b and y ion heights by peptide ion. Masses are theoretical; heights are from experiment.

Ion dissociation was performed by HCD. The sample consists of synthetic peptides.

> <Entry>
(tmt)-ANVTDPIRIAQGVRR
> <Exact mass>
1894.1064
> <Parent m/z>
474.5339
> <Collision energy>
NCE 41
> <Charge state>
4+
ProductMz;RelativeIntensity %;label
175.119;21;y1
244.159;1;y4^2+
301.207;12;b1
319.202;1;y8^3+
331.220;1;y2
343.706;2;y6^2+
356.896;1;y9^3+
389.247;100;y10^3+
400.248;8;y7^2+
415.250;39;b2
461.272;3;y12^3+
487.310;4;y4
514.319;16;b3
534.841;2;y9^2+
548.819;1;b8^2+
583.367;11;y10^2+
615.366;5;b4
640.881;2;y11^2+
691.405;2;y12^2+
730.393;30;b5

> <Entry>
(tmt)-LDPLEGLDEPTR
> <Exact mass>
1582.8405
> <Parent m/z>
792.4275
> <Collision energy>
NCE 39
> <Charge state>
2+
ProductMz;RelativeIntensity %;label
175.119;30;y1
343.254;34;b1
373.219;43;y3
458.281;100;b2
502.262;56;y4
555.334;6;b3
668.418;9;b4
787.394;16;y7
797.461;11;b5
854.482;7;b6
916.437;3;y8
967.566;5;b7
1029.521;2;y9
1082.593;14;b8
1126.574;52;y10
1211.636;4;b9
1241.601;6;y11

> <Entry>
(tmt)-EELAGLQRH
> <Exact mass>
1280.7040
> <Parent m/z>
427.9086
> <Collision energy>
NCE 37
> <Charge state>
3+
ProductMz;RelativeIntensity %;label
156.077;13;y1
277.164;2;y4^2+
305.675;3;y5^2+
312.178;3;y2
359.213;28;b1
440.236;18;y3
488.255;100;b2
553.320;6;y4
601.339;36;b3
610.342;28;y5
672.377;8;b4
681.379;13;y6
729.398;17;b5